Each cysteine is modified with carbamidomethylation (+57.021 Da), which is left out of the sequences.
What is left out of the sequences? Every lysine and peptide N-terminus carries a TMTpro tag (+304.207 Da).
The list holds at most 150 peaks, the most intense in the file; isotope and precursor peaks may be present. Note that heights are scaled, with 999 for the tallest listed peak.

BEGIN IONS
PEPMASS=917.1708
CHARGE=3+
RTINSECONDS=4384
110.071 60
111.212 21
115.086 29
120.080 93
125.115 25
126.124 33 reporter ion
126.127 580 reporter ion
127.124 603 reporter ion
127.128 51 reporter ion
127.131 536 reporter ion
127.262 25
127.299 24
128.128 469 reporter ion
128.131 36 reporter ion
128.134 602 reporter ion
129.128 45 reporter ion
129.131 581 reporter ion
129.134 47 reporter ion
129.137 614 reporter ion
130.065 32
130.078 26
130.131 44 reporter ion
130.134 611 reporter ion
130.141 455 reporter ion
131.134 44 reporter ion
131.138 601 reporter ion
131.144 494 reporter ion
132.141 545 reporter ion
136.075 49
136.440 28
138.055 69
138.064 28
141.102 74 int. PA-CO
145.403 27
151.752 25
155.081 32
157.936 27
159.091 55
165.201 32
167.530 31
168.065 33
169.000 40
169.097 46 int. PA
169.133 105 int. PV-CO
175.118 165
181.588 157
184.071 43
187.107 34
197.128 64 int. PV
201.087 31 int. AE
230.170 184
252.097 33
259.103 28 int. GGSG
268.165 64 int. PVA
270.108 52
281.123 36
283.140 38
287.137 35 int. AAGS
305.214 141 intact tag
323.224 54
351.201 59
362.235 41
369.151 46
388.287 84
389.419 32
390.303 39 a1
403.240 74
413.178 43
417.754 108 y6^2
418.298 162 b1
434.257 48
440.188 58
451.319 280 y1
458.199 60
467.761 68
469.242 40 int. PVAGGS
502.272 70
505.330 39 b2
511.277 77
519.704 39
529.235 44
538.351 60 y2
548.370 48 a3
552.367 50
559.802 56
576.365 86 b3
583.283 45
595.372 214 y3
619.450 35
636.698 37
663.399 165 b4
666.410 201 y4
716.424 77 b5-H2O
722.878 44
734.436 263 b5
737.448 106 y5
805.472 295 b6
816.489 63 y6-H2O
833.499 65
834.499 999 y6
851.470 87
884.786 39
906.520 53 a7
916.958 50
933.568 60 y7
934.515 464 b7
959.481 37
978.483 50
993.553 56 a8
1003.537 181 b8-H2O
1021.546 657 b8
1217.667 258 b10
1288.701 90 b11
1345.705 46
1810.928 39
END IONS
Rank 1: LSASAAESPVAGGSGGAAAVPAAGSK
Chance of being right: 99%
Not ruled out: none found
PTMs: only the fixed ones; Calculated monoisotopic mass: 2748.4903 Da; Explained intensity: 80%; Source protein: Inner nuclear membrane protein Man1 (Lemd3, Q9WU40); Position in protein: 105-130; Measured neutral mass: 2748.491 Da; Residues the ladder does not order: P9-V10, G12-A19

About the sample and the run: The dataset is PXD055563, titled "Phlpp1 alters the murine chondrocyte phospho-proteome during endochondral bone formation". The sample comes from Mus musculus. The sample: material: chondrocytes; extract: total protein (unenriched); fraction: 05. The sample was digested using trypsin. The mass spectrometer used for acquisition was Orbitrap Fusion Lumos.